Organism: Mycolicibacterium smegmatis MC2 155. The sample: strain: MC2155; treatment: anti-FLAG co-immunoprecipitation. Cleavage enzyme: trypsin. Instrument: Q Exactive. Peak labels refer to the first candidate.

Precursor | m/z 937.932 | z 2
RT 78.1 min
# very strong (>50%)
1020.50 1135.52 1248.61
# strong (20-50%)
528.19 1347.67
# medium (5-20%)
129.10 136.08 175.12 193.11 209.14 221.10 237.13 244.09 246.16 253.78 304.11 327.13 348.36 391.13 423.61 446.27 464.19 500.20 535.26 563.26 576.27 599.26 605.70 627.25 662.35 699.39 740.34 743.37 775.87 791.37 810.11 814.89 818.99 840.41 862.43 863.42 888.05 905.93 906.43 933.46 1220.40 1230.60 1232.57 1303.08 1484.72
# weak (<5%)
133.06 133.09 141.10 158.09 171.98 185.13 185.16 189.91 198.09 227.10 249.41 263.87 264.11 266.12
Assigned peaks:
175.12 → y1+
246.16 → y2+
446.27 → y4+
662.35 → y6+
862.43 → y8+
933.46 → y9+
1020.50 → y10+
1135.52 → y11+
1248.61 → y12+
1347.67 → y13+
1484.72 → y14+
244.09 → b2+
391.13 → b3+
528.19 → b4+
627.25 → b5+
740.34 → b6+
158.09 → y1-NH3+
1230.60 → y12-H2O+
327.13 → b3-CH4SO+
464.19 → b4-CH4SO+
563.26 → b5-CH4SO+
500.20 → a4+
599.26 → a5+
905.93 → precursor-CH4SO++
185.13 → LA internal
209.14 → HV-CO internal
237.13 → HV internal
906.43 → precursor-CH4SO++ M+1
Top candidate: DQM[Oxidation]HVIDSAAESESLAR
ID confidence: 99%
Other contenders: none
Modifications: oxidation on M3 | Theoretical neutral mass: 1873.8476 Da | Matched intensity: 69% | Backbone bonds with an ion: 12 of 16 | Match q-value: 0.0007 | Order not shown by the fragments: D1-Q2, A10-E11, S12-E13, S14-L15